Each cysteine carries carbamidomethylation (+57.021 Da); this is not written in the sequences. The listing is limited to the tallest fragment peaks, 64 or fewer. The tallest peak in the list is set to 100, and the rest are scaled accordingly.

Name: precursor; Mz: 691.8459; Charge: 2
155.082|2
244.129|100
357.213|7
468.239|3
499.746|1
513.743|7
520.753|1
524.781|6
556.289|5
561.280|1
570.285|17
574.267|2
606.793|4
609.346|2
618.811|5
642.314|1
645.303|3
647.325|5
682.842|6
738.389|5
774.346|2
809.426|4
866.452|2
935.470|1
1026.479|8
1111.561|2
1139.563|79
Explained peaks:
155.082 internal GP
244.129 y_3
357.213 y_4
513.743 b_11++
561.280 b_12-H2O++
570.285 b_12++
574.267 y_6
606.793 y_13++
609.346 b_7
618.811 b_13++
642.314 y_14++
645.303 y_7
647.325 b_14++
682.842 precursor-H2O++
738.389 b_8
774.346 y_8
809.426 b_9
866.452 b_10
1026.479 b_11
1111.561 a_12
1139.563 b_12
Proposed peptide: VAGRGPAEAGCLPGA - 99%
Modified residues: only the fixed ones
Formula: C57H95N19O19S
Monoisotopic mass: 1381.6772 Da
Mass error: +0.0 ppm
Backbone bonds with an ion: 10 of 14
Order taken from the database: G3-A7

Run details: Sample details: run type: standard. Peptide fragmentation: HCD. Material: synthetic peptides.